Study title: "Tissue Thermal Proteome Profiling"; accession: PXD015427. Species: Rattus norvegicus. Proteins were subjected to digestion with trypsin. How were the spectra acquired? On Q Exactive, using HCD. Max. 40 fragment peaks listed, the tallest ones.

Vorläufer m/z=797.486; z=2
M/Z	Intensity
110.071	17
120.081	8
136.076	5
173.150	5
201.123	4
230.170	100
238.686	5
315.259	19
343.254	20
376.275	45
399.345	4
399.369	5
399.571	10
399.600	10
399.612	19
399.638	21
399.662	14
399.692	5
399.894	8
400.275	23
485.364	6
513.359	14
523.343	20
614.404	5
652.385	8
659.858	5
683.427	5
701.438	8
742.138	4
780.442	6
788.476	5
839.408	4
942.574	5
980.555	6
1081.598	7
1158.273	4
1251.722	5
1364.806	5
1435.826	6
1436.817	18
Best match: [+229.1629]-LGITSLQEFK[+229.1629]
Reliability: 99%
Mods: a TMT 6/10/11-plex tag on the N-terminus and a TMT 6/10/11-plex tag on K10
Elemental formula: C68[13C]8H126N14[15N]2O20
Monoisotopic mass: 1592.9543 Da
Bond coverage: 9 of 9
Organism: Rattus norvegicus
Precursor neutral mass: 1592.957 Da
What each peak is: 120.081 = Imm-F, 201.123 = internal SL, 230.170 = intact tag, 315.259 = a1, 343.254 = b1, 376.275 = y1, 400.275 = b2, 485.364 = a3, 513.359 = b3, 523.343 = y2, 614.404 = b4, 652.385 = y3, 683.427 = b5-H2O, 701.438 = b5, 780.442 = y4, 788.476 = prec-H2O++, 942.574 = b7, 980.555 = y6, 1081.598 = y7, 1251.722 = y9